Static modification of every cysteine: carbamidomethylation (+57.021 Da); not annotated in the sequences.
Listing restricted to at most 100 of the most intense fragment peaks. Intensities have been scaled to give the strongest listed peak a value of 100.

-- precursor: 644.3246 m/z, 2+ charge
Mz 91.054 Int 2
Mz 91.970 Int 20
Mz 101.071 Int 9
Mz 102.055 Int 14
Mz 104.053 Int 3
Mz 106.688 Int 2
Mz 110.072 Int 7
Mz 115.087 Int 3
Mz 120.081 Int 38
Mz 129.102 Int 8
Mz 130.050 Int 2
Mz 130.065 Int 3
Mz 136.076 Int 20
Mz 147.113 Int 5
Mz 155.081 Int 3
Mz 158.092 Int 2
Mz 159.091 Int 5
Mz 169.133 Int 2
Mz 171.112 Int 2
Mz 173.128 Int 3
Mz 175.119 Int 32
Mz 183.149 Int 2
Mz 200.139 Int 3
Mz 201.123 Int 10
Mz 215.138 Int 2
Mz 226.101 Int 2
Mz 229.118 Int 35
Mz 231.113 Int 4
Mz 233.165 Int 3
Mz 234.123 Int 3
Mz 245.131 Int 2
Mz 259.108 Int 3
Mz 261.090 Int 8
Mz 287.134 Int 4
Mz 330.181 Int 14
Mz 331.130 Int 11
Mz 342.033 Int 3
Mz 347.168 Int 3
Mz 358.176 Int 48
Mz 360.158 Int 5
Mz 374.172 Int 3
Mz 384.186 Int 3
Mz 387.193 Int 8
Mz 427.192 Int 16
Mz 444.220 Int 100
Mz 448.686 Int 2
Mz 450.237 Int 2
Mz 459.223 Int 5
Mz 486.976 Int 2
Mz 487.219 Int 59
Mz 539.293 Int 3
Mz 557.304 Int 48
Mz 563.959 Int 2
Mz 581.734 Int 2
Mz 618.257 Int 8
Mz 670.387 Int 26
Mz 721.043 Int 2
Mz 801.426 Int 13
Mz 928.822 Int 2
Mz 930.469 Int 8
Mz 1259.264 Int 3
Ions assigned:
101.071,immonium Q
102.055,immonium E
104.053,immonium M
120.081,immonium F
155.081,int PG
158.092,y1-NH3
175.119,y1
201.123,int VE-CO
229.118,int VE
231.113,a2
245.131,int ML
259.108,b2
261.090,int EM
330.181,a3
347.168,y3
358.176,b3
360.158,int VEM
374.172,int EML
427.192,y4-NH3
444.220,y4
459.223,a4
487.219,b4
539.293,y5-H2O
557.304,y5
618.257,b5
670.387,y6
801.426,y7
930.469,y8
Peptide candidates:
* (pyro)-QFVEMLLPGDR: very strong, 99%
PTMs: cyclisation to pyroglutamate on the N-terminus
Elemental formula: C58H90N14O17S
Matched intensity: 78%
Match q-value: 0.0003
Neutral mass: 1286.635 Da
Order taken from the database: Q1-F2, G9-D10

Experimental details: Proteolysis: trypsin. The fragmentation method was HCD, and the measurements were made on Q Exactive.